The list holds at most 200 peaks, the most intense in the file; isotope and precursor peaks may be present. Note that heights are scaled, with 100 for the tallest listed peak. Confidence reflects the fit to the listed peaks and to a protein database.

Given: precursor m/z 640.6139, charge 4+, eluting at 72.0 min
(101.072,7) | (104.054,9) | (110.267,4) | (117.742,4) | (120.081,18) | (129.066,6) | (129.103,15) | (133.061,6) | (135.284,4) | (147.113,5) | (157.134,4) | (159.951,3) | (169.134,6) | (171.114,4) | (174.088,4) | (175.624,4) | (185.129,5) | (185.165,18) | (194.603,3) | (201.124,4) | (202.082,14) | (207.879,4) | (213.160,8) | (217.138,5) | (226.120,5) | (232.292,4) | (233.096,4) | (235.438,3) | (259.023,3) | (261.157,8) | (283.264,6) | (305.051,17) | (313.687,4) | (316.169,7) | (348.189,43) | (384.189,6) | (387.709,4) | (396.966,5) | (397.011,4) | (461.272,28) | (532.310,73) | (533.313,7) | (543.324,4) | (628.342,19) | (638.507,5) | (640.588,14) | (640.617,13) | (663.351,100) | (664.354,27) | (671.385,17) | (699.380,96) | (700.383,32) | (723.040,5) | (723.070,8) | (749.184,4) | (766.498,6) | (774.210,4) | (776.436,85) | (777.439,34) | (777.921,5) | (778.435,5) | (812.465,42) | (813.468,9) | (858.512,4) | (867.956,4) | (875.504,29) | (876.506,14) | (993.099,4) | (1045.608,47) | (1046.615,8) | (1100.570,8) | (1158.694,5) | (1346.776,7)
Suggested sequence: LRETQAINSSLSTLGLVIMALSNK
Est. probability: 0.99
Other contenders: none in contention
Error: +6.4 ppm; Source protein: Kinesin-like protein KIFC1 (KIFC1, Q9BW19); Protein positions: 586-609; Organism: Homo sapiens
Assigned peaks:
imm Q: 101.072
imm M: 104.054
y_1-H2O: 129.103
y_1: 147.113
internal AI-CO: 157.134
internal LG: 171.114
internal NS-CO: 174.088
internal AI: 185.129
internal LV-CO: 185.165
internal SL: 201.124
internal NS: 202.082
internal LV: 213.160
y_2: 261.157
internal IMA: 316.169
y_3: 348.189
y_4: 461.272
y_5: 532.310
y_5 iso1: 533.313
b_5: 628.342
y_6: 663.351
y_6 iso1: 664.354
a_6: 671.385
b_6: 699.380
b_6 iso1: 700.383
y_7: 776.436
y_7 iso1: 777.439
y_7 iso2: 778.435
b_7: 812.465
b_7 iso1: 813.468
y_8: 875.504
y_8 iso1: 876.506
y_10: 1045.608
y_10 iso1: 1046.615
b_10: 1100.570
y_11: 1158.694
y_13: 1346.776

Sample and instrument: Sample: Homo sapiens. Sample details: strain: U2OS; material: cells; method: Q Exactive HF; fraction: F6. Proteins were subjected to digestion with trypsin. How were the ions fragmented? By HCD.